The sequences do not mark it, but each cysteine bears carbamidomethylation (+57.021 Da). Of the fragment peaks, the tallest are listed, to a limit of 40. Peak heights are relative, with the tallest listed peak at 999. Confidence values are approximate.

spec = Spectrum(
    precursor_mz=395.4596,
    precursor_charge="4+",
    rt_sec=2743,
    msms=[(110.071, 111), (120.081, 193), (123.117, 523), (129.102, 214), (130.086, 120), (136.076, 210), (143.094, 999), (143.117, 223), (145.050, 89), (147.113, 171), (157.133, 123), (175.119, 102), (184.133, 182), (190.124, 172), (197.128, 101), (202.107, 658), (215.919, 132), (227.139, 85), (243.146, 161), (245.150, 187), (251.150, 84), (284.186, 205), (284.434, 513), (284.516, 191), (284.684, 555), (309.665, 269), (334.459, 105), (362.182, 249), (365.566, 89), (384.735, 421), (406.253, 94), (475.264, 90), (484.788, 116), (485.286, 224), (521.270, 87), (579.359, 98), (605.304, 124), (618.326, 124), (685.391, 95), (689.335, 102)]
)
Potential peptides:
- EIHLTPSTDFYKK - 0.60
- other - 0.40
Fragment matches: 110.07 (imm(H)), 120.08 (imm(F)), 129.10 (y1-H2O), 130.09 (y1-NH3), 136.08 (imm(Y)), 147.11 (y1), 362.18 (b3-H2O), 475.26 (b4-H2O)

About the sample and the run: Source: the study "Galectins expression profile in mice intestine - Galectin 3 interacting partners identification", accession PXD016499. The sample is from Mus musculus. Sample conditions: strain: C57BL/6; material: jejunum enterocytes. Peptides were produced with trypsin as the protease. Fragmentation method: HCD.